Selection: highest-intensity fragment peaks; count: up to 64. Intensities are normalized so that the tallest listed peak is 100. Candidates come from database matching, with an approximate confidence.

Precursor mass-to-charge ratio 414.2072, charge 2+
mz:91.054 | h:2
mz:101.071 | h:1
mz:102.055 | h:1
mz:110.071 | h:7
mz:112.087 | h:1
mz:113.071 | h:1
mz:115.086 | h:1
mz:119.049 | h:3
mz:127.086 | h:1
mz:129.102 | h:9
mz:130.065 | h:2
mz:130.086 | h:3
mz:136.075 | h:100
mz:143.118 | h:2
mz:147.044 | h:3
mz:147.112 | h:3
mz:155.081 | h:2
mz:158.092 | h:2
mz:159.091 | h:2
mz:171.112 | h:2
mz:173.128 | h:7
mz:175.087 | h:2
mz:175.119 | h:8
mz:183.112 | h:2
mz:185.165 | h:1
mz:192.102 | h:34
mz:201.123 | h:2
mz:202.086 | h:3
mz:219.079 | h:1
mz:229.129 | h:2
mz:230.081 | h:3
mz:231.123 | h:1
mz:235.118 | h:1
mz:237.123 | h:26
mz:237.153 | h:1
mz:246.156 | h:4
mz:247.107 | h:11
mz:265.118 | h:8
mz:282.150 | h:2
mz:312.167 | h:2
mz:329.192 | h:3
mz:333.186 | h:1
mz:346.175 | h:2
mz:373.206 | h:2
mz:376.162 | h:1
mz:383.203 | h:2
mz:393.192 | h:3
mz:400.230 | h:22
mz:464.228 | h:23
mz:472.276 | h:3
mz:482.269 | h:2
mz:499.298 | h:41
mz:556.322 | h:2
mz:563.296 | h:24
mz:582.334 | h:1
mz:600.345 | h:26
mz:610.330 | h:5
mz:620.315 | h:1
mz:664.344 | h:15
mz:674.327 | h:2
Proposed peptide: YTVAM[Oxidation]AR [very high, 99%]
Theoretical neutral mass: 826.4007 Da | Precursor mass error: -1.1 ppm | Intensity explained: 75% | Backbone bonds with an ion: 6 of 6 | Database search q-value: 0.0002 | Protein match: Peptidyl-prolyl cis-trans isomerase (ppiB, Q1LPF8) | Taxon: Cupriavidus metallidurans | Neutral mass: 826.400 Da | Stretches of unproven order: none
Fragment annotation:
- y1, 175.119
- y2, 246.156
- y3, 393.192
- y4, 464.228
- y5, 563.296
- y5++, 282.150
- y6, 664.344
- b2, 265.118
- y1-NH3, 158.092
- y2-NH3, 229.129
- y3-CH4SO, 329.192
- y3-NH3, 376.162
- y4-CH4SO, 400.230
- y5-CH4SO, 499.298
- y6-CH4SO, 600.345
- b2-H2O, 247.107
- b3-H2O, 346.175
- a2, 237.123
- VA-CO internal, 143.118
- VA internal, 171.112
- TV-CO internal, 173.128
- TV-H2O internal, 183.112
- TV internal, 201.123
- AM[Oxidation] internal, 219.079
- imm(R-NH3), 112.087
- imm(Y), 136.075

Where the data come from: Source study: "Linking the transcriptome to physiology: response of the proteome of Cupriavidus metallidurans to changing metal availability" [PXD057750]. The analysed material came from Cupriavidus metallidurans CH34. Recorded for this sample: medium: Tris-buffered mineral salt medium with sodium gluconate. The enzyme used for digestion was trypsin. Recorded with HCD fragmentation (instrument: Orbitrap Exploris 480).